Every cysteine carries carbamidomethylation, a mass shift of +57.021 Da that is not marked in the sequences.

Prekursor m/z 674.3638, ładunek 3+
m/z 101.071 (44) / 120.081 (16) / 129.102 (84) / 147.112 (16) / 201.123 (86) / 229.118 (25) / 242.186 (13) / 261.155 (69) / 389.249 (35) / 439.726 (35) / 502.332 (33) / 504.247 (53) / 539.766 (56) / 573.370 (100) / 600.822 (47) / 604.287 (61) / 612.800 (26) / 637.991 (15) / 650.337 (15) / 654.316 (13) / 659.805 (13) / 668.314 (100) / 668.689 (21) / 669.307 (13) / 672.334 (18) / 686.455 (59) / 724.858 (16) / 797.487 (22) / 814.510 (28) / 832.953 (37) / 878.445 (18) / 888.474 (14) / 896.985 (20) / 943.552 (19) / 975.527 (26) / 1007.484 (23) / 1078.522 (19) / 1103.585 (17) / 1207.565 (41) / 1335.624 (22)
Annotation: 101.07 imm(Q), 129.10 y1-18, 147.11 y1, 201.12 a2, 229.12 b2, 242.19 internal-LK, 261.16 y3, 389.25 y4, 439.73 b7^2+, 502.33 y5, 504.25 b8^2+, 539.77 b9^2+, 573.37 y6, 604.29 b10^2+, 650.34 b5, 659.81 b11-17^2+, 668.31 b11^2+, 668.69 prec-17^3+, 686.46 y7, 724.86 b12^2+, 797.49 y8-17, 814.51 y8, 832.95 y15^2+, 878.45 b7, 888.47 y16-17^2+, 896.99 y16^2+, 943.55 y9, 1007.48 b8, 1078.52 b9, 1207.57 b10, 1335.62 b11
Candidates, best first:
#1 DLQHRLDEAEQLALKGGK | low, 50%
#2 DLQHRLDEAEQIALKGGK | low, 50%

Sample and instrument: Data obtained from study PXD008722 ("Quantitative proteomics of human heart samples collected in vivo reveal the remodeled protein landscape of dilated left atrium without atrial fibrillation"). Taxon: Homo sapiens. Sample conditions: material: right atrium biopsy; clinical group: mitral valve regurgitation; fraction: 12. The proteins underwent trypsin digestion. The instrument in this experiment was Q Exactive; ions were fragmented by HCD.